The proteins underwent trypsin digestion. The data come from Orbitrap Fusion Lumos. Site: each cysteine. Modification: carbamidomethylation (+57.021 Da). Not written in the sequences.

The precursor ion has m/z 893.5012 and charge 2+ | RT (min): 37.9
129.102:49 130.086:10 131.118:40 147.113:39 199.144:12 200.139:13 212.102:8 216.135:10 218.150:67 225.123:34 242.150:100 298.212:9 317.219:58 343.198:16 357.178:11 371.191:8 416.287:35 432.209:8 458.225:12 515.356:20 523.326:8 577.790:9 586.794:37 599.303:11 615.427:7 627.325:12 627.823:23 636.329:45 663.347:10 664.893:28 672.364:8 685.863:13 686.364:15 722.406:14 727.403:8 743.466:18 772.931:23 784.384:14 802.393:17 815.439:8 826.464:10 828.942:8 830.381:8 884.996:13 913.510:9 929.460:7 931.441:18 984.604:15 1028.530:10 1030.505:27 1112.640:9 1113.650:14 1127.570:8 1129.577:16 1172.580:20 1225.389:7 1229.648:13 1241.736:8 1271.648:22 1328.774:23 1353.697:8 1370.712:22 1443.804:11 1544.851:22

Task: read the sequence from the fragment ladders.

The precursor has m/z 893.5012 and charge 2+, which gives a neutral mass of 1784.988 Da.

y series read C-terminus first; origin at water plus a proton (19.018):
y1 147.113: +128.095 = K
y2 218.150: +71.037 = A
y3 317.219: +99.069 = V
y4 416.287: +99.068 = V
y5 515.356: +99.069 = V
y7 743.466: +228.110 = maybe D + L/I, or E + V, or M + P; order not shown
y9 984.604: +241.138 = maybe L/I + Q; order not shown
y10 1113.650: +129.046 = E
y11 1241.736: +128.086 = K
y12 1328.774: +87.038 = S
y13 1443.804: +115.030 = D
y14 1544.851: +101.047 = T
What remains between the final y ion and the whole peptide (MH+)? 241.14 = maybe L/I + Q; order not shown

The b ions, taken from the N-terminus, build up from a proton (1.007):
b2 242.150: +241.143 = maybe L/I + Q; order not shown
b3 343.198: +101.048 = T
b4 458.225: +115.027 = D
b(n) 802.393: +344.168 = an unassigned stretch
b(n) 1172.580: +370.187 = an unassigned stretch
b(n) 1271.648: +99.068 = V
b(n) 1370.712: +99.064 = V

Between the cleavages of b 1172.580 and y 743.466, by the precursor mass: 129.04 = E

Result: <gap 241.143>TDSKE<gap 241.138>EVVVVAK, incomplete where a mass is shown.

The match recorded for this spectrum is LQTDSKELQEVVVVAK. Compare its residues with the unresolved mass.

241.143 = LQ (calculated 241.143)
241.138 = LQ (calculated 241.143)
The peptide's calculated mass is 1784.988 Da.

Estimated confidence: secure
Annotation: y1 (147.113); y2 (218.150); y3 (317.219); y4 (416.287); y5 (515.356); y7 (743.466); y9 (984.604); y10 (1113.650); y11 (1241.736); y12 (1328.774); y12(2+) (664.893); y13 (1443.804); y13(2+) (722.406); y14 (1544.851); y14(2+) (772.931); b2 (242.150); b3 (343.198); b4 (458.225); b7 (802.393); b10 (1172.580); b10(2+) (586.794); b11 (1271.648); b11(2+) (636.329); b12 (1370.712); b12(2+) (685.863); y1-H2O (129.102); y1-NH3 (130.086); y2-H2O (200.139); b2-NH3 (225.123); b7-H2O (784.384); b10-H2O(2+) (577.790); b11-H2O(2+) (627.325); b12-NH3 (1353.697); parent-NH3(2+) (884.996); VV internal (199.144); SK internal (216.135); VVV internal (298.212); QEV internal (357.178); ELQ internal (371.191); TDSK internal (432.209); b12(2+) 13C (686.364)